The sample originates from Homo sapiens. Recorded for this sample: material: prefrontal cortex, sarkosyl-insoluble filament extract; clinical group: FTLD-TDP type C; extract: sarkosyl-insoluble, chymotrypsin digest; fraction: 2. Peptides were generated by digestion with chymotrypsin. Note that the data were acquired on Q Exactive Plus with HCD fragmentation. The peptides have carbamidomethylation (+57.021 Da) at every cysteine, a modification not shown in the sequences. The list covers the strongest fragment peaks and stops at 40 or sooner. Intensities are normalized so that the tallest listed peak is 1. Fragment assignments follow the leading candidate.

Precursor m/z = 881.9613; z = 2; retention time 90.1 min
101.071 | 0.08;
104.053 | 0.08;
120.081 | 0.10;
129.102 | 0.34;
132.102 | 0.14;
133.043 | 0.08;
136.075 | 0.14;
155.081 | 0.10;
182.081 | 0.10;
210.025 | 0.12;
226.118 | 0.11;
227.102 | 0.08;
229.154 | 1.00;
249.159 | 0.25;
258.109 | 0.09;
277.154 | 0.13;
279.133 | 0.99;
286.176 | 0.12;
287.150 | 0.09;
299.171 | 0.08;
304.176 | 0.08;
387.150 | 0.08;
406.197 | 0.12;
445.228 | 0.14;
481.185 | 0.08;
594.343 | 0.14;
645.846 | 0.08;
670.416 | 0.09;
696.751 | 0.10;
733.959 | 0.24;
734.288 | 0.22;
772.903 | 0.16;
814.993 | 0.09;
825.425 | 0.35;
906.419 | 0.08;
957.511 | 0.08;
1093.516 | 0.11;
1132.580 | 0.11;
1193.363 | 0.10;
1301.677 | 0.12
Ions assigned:
y1 132.102
y4 445.228
y10 1093.516
b2 304.176
b5 670.416
b13^2 772.903
b2-NH3 287.150
b11-NH3 1301.677
M immonium 104.053
F immonium 120.081
Assignment: FRLPRPPPPEMPESL - highly likely, 90%
Modifications: none; Calculated monoisotopic mass: 1761.9236 Da; Precursor mass error: -8.8 ppm; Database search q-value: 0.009; From protein: Solute carrier family 25 member 3 (SLC25A3, Q00325); Taxon: Homo sapiens; Stretches of unproven order: F1-R2, L3-R5, P6-M11, P12-E13